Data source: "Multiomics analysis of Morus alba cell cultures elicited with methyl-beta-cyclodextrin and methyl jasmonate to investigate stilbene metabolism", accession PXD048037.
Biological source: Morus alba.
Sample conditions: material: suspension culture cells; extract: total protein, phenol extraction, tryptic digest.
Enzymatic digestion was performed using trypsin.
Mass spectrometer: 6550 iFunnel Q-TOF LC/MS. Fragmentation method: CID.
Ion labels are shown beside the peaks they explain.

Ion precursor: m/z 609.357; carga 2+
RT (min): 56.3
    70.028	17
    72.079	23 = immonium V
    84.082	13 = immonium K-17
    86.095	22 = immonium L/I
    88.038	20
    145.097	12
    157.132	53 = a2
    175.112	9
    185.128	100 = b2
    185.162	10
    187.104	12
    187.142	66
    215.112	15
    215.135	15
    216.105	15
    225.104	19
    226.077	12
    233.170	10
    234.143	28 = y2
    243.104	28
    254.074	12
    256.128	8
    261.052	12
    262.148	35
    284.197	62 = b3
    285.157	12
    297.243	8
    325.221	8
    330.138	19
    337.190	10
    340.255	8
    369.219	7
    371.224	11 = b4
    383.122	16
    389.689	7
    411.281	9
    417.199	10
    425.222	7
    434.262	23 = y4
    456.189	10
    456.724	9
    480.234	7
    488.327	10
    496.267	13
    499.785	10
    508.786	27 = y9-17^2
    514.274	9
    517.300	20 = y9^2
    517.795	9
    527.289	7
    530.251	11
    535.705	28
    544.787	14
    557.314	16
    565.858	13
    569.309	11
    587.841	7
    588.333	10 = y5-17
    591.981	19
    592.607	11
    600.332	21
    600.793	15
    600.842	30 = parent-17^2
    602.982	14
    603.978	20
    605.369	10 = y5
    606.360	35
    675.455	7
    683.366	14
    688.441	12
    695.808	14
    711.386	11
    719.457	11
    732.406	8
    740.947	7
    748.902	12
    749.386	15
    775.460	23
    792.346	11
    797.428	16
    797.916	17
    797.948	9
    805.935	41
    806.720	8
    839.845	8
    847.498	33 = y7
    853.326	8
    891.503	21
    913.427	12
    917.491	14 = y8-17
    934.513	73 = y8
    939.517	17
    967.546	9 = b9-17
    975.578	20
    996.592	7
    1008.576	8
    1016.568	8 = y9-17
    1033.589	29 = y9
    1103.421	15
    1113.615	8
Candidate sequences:
#1 ALVSELK(+43.01)SISK	very likely
PTMs: carbamylation on K7
Formula: C53H96N14O18
Explained intensity: 35%
Bonds covered: 6 of 10
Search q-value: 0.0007
Order not fixed by the main ion series: A1-L2, E5-L6, S8-I9, S10-K11